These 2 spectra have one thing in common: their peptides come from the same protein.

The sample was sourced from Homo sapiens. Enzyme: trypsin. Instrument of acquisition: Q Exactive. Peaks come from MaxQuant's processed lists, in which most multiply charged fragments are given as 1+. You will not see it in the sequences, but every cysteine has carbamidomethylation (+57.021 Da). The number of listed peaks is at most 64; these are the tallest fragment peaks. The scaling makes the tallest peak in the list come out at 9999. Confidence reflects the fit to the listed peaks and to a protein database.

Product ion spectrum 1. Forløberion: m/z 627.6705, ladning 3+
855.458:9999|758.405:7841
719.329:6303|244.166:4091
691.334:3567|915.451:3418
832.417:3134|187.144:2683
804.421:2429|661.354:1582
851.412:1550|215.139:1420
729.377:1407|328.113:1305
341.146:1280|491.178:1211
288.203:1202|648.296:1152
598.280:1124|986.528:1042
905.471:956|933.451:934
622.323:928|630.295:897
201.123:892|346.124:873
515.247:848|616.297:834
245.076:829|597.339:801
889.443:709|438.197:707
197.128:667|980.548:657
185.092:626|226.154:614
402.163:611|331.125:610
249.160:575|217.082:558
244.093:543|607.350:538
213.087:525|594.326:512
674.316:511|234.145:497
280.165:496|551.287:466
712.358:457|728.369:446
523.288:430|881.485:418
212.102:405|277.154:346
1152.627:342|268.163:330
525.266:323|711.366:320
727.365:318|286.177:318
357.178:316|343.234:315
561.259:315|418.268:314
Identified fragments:
- 187.144: a2
- 197.128: b2-H2O
- 201.123: y4-NH3++
- 212.102: internal PGG
- 215.139: b2
- 234.145: y2
- 244.093: internal GGE
- 268.163: b3-H2O
- 286.177: b3
- 331.125: internal SEN
- 341.146: internal PGGE
- 357.178: internal ENI
- 402.163: internal ASEN
- 418.268: y4
- 438.197: internal PPGGE
- 525.266: internal PGGELA
- 551.287: internal PPGGEL
- 598.280: b6-H2O
- 616.297: b6
- 661.354: y7
- 711.366: b7-H2O
- 712.358: b7-NH3
- 729.377: b7
- 758.405: y8
- 855.458: y9
- 1152.627: y12
Leading candidate: TLASENIPSLPPGGELASK, probability 99%

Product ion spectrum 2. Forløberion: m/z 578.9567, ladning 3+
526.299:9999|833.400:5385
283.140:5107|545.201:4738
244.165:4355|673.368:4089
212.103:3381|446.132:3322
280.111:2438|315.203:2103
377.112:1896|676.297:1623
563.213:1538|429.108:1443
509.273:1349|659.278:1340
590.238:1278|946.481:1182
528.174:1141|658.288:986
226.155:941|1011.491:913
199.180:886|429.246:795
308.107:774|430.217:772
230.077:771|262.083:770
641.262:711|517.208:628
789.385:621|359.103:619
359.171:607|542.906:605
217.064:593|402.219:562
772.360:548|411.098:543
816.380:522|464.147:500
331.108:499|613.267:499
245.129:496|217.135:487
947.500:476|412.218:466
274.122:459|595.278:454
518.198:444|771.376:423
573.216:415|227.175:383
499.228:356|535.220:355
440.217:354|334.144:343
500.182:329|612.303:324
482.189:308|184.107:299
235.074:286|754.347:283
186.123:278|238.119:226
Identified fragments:
- 184.107: internal PN-CO
- 199.180: internal IL-CO
- 212.103: internal PN
- 217.064: internal M[Oxidation]S-H2O
- 217.135: internal FP-CO
- 226.155: y2-H2O
- 227.175: internal IL
- 230.077: b2
- 235.074: internal M[Oxidation]S
- 244.165: y2
- 245.129: internal FP
- 262.083: internal NM[Oxidation]
- 274.122: internal IC
- 280.111: internal CF-CO
- 283.140: internal PNA
- 308.107: internal CF
- 315.203: y3
- 334.144: internal M[Oxidation]SV
- 359.103: b3-H2O
- 359.171: internal FPN
- 377.112: b3
- 412.218: y4-NH3
- 429.246: y4
- 446.132: b4-H2O
- 464.147: b4
- 509.273: y5-NH3
- 526.299: y5
- 535.220: a5
- 545.201: b5-H2O
- 563.213: b5
- 612.303: b6-CH4SO
- 658.288: b6-H2O
- 673.368: y6
- 676.297: b6
- 771.376: b7-H2O
- 772.360: b7-NH3
- 789.385: b7
- 833.400: y7
- 946.481: y8
Leading candidate: DNM[Oxidation]SVILICFPNAPK, probability 99%

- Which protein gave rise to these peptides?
  Protein phosphatase 1A (PPM1A, P35813).

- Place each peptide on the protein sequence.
  DNMSVILICFPNAPK (282-296), TLASENIPSLPPGGELASK (336-354).

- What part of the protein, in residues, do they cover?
  Covered: 34 of 382 residues = 9%.